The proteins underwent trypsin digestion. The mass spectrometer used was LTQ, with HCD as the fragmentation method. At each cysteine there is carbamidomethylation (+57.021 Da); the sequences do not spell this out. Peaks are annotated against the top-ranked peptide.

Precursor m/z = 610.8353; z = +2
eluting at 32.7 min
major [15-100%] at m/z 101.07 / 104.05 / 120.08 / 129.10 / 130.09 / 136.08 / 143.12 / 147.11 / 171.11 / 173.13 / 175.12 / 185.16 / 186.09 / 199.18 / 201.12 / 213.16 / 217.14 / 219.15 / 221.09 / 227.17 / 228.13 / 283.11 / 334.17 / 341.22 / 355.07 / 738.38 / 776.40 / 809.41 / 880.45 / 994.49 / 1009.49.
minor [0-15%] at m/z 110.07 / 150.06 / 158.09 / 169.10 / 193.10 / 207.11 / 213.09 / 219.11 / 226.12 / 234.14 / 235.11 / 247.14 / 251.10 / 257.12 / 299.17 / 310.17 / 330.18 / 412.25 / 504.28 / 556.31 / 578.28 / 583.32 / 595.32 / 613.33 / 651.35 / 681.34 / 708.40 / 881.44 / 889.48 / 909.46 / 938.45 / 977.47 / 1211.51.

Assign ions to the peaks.
y(1) +R = 175.12, y(4) +TVE = 504.28, y(5) +F = 651.35, y(6) +S = 738.38, y(7) +A = 809.41, y(8) +A = 880.45, y(9) +N = 994.49, b(2) +II = 227.17, b(3) +N = 341.22, b(4) +A = 412.25, y(1)-NH3 = 158.09, y(9)-NH3 = 977.47, a(2) = 199.18, internal NAA = 257.12, internal INA = 299.17, immonium F = 120.08

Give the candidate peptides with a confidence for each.
IINAASFTVER
Estimated confidence: high, 99%

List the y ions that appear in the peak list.
y1, y4, y5, y6, y7, y8 and y9.

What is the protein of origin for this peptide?
DNA-directed RNA polymerases II, IV and V subunit 11 (NRPB11, Q38859), residues 27 to 37.